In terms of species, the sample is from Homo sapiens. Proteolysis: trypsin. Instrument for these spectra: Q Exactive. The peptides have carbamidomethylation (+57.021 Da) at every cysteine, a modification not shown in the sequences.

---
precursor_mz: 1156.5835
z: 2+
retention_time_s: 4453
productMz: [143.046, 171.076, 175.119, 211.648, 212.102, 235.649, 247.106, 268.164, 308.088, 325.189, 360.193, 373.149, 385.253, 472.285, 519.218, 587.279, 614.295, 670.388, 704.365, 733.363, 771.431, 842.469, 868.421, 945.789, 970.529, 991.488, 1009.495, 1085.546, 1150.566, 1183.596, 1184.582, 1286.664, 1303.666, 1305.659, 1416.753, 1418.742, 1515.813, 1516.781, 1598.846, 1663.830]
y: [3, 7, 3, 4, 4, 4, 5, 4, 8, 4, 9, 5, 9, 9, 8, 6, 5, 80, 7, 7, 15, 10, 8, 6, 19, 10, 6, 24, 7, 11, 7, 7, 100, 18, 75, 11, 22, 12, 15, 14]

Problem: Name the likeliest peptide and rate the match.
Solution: GAGSYTIM[+15.9949]VLFADQATPTSPIR
Confidence in the match: high
Close rivals: -

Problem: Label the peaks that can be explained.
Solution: 175.119 (y1), 360.193 (internal-IM[+15.9949]V), 385.253 (y3), 472.285 (y4), 519.218 (b6-H2O), 670.388 (y6), 771.431 (y7), 842.469 (y8), 970.529 (y9), 991.488 (b10-H2O), 1009.495 (b10), 1085.546 (y10), 1303.666 (y12), 1416.753 (y13), 1515.813 (y14), 1598.846 (y15-CH4SO)

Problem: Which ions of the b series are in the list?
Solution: b10.

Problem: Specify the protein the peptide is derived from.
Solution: Filamin-A (FLNA, P21333), residues 842 to 863.